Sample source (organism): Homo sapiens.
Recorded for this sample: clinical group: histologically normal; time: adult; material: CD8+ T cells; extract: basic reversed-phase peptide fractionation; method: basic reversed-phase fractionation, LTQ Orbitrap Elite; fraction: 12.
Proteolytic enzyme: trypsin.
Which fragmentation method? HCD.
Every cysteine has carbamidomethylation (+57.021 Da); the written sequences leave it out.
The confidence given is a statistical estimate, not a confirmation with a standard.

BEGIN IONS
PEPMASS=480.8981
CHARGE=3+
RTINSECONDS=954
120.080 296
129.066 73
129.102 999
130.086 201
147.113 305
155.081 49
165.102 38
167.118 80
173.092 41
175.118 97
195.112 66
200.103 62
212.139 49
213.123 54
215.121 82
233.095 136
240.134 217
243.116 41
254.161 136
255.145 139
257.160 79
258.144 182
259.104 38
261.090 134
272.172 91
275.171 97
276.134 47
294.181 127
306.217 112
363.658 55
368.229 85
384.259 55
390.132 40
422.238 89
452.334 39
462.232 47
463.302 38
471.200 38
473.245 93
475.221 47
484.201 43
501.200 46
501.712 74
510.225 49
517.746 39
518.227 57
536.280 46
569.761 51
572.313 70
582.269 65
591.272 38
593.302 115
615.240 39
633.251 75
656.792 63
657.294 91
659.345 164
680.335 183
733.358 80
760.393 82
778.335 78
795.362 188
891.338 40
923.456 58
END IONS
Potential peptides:
#1 KMEEKN(deam)SGNFQK: 0.99
Formula: C60H97N17O22S | Monoisotopic mass: 1439.6715 Da | Error: +0.7 ppm | Matched intensity: 56% | Cleavages seen: 10 of 11 | Protein's organism: Homo sapiens | Measured neutral mass: 1439.672 Da
Peak assignments: 120.08 -> immonium F, 129.10 -> y1-H2O, 130.09 -> y1-NH3, 147.11 -> y1, 243.12 -> b2-NH3, 257.16 -> y2-H2O, 258.14 -> y2-NH3, 259.10 -> SGN internal, 275.17 -> y2, 390.13 -> MEE internal, 422.24 -> y3, 462.23 -> y8++, 475.22 -> prec-NH3+++, 501.20 -> b4-NH3, 501.71 -> b9-NH3++, 510.23 -> b9++, 517.75 -> y9-H2O++, 518.23 -> b4, 536.28 -> y4, 582.27 -> y10-H2O++, 591.27 -> y10++, 593.30 -> y5, 656.79 -> y11++, 657.29 -> y11++ M+1, 680.34 -> y6, 778.34 -> y7-NH3, 795.36 -> y7, 923.46 -> y8
Likely also present: GAATSVSNPR, 2+, precursor 480.25. Ions: 129.07 -> b2, 175.12 -> y1, 200.10 -> b3, 272.17 -> y2, 473.25 -> y4, 572.31 -> y5, 659.35 -> y6, 760.39 -> y7